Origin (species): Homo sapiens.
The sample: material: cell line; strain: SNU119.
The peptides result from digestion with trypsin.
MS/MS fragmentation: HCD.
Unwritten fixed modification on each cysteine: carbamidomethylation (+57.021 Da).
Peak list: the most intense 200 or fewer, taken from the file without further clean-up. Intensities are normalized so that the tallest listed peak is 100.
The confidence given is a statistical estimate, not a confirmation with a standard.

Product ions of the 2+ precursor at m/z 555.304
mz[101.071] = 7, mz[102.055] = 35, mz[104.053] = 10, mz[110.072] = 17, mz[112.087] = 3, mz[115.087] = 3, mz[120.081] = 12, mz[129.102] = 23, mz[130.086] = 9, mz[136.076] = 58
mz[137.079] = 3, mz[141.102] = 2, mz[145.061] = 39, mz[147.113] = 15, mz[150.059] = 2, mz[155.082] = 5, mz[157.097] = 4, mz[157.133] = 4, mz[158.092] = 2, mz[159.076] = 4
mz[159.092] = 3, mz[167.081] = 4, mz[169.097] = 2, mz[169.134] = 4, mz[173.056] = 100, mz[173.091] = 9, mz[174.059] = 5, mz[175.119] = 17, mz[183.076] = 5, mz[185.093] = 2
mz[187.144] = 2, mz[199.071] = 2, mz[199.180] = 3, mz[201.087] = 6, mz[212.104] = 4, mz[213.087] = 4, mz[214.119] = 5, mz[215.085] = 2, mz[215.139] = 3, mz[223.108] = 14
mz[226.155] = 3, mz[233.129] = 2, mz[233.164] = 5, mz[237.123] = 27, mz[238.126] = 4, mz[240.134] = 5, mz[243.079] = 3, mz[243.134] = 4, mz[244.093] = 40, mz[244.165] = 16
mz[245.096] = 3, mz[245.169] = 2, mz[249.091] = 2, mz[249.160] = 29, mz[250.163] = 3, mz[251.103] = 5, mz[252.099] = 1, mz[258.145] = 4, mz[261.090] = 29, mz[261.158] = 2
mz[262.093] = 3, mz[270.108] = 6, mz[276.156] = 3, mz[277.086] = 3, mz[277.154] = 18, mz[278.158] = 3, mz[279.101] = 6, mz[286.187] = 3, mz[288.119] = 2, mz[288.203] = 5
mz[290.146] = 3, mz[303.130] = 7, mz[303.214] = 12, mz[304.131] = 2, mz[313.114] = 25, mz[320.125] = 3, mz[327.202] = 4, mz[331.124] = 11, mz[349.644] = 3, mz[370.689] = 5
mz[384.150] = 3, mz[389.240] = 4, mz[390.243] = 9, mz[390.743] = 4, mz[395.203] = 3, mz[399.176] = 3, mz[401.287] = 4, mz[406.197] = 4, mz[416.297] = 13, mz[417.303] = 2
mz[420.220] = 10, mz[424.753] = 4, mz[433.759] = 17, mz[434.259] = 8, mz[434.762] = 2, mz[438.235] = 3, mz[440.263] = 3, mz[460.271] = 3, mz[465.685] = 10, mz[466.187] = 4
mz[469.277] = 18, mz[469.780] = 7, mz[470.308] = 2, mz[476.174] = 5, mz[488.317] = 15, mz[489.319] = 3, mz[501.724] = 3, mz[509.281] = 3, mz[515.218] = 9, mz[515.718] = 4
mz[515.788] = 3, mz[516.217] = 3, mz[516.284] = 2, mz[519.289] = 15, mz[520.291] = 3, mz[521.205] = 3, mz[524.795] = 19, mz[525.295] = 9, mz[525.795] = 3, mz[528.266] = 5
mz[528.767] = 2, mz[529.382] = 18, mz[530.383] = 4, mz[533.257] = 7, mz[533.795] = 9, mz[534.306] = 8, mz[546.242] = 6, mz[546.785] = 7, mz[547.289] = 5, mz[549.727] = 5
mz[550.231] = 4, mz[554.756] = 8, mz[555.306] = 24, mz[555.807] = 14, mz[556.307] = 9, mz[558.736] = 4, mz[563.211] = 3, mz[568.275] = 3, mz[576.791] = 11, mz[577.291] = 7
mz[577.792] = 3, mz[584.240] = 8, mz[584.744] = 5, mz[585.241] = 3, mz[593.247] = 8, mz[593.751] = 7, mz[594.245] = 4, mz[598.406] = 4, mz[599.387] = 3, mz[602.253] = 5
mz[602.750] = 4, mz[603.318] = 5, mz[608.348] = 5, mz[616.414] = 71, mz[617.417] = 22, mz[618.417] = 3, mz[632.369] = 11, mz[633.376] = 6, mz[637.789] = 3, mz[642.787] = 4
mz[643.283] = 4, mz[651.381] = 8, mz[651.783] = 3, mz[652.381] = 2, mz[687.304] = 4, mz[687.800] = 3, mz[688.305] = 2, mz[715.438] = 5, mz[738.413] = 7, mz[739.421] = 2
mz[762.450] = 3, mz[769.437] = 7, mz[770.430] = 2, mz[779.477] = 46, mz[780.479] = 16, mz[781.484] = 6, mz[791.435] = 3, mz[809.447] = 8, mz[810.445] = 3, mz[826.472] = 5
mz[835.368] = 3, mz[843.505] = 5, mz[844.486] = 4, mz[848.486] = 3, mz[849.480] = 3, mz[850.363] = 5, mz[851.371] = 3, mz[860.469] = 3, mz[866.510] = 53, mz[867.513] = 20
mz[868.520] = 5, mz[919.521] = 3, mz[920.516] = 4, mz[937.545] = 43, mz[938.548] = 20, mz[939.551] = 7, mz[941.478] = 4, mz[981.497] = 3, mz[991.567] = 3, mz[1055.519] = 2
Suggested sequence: [Carbamyl]-EASYSLIRK - firm
Modifications: carbamylation on the N-terminus
Matched intensity: 52%
Order not fixed by the main ion series: none
Fragment ions: 102.055 (imm E), 112.087 (imm R-NH3), 129.102 (y_1-H2O), 130.086 (y_1-NH3), 136.076 (imm Y), 137.079 (imm Y iso1), 145.061 (a_1), 147.113 (y_1), 159.076 (internal-AS), 173.056 (b_1), 174.059 (b_1 iso1), 223.108 (internal-SY-CO), 244.093 (b_2), 245.096 (b_2 iso1), 251.103 (internal-SY), 286.187 (y_2-NH3), 303.130 (a_3), 303.214 (y_2), 304.131 (a_3 iso1), 313.114 (b_3-H2O), 331.124 (b_3), 390.243 (y_6++), 390.743 (y_6++ iso1), 416.297 (y_3), 417.303 (y_3 iso1), 424.753 (y_7-H2O++), 433.759 (y_7++), 434.259 (y_7++ iso1), 434.762 (y_7++ iso2), 460.271 (y_8-H2O++), 469.277 (y_8++), 469.780 (y_8++ iso1), 470.308 (internal-SLIR), 476.174 (b_4-H2O), 529.382 (y_4), 530.383 (y_4 iso1), 546.785 (parent-NH3++), 547.289 (parent-NH3++ iso1), 563.211 (b_5-H2O), 598.406 (y_5-H2O), 599.387 (y_5-NH3), 616.414 (y_5), 617.417 (y_5 iso1), 618.417 (y_5 iso2), 762.450 (y_6-NH3), 779.477 (y_6), 780.479 (y_6 iso1), 781.484 (y_6 iso2), 849.480 (y_7-NH3), 866.510 (y_7), 867.513 (y_7 iso1), 868.520 (y_7 iso2), 920.516 (y_8-NH3), 937.545 (y_8), 938.548 (y_8 iso1), 939.551 (y_8 iso2)